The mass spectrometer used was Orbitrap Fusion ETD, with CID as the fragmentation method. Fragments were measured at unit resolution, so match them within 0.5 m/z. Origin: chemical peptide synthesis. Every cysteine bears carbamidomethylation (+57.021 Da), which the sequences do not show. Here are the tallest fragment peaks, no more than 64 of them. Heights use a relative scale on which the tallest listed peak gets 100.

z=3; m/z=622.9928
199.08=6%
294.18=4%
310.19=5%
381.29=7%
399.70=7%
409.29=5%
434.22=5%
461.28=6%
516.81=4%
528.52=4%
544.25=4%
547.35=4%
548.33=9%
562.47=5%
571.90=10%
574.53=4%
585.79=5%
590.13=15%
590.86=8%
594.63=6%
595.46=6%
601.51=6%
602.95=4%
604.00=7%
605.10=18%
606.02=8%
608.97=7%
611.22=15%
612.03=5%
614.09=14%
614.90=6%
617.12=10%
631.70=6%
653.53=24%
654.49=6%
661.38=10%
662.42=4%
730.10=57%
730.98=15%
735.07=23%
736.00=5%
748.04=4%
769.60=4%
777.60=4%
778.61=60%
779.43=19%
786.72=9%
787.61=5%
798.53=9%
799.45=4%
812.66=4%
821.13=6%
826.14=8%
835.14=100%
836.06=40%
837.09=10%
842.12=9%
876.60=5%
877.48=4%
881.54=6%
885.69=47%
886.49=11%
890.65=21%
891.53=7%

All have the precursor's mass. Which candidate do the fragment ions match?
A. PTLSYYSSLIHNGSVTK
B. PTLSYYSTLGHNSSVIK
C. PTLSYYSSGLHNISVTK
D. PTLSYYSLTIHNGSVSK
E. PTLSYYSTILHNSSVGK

C = PTLSYYSSGLHNISVTK.

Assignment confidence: secure, 99%
Fragment annotation: y4 at 434.22 | y5 at 547.35 | y6 at 661.38 | y7 at 798.53 | y10++ at 528.52 | y11++ at 571.90 | y12++ at 653.53 | y13++ at 735.07 | y14++ at 778.61 | y15++ at 835.14 | y16++ at 885.69 | y16+++ at 590.86 | b2 at 199.08 | b11++ at 604.00 | y15-H2O++ at 826.14 | b3-H2O at 294.18 | b5-H2O at 544.25 | precursor-H2O+++ at 617.12 | y6 13C at 662.42 | y7 13C at 799.45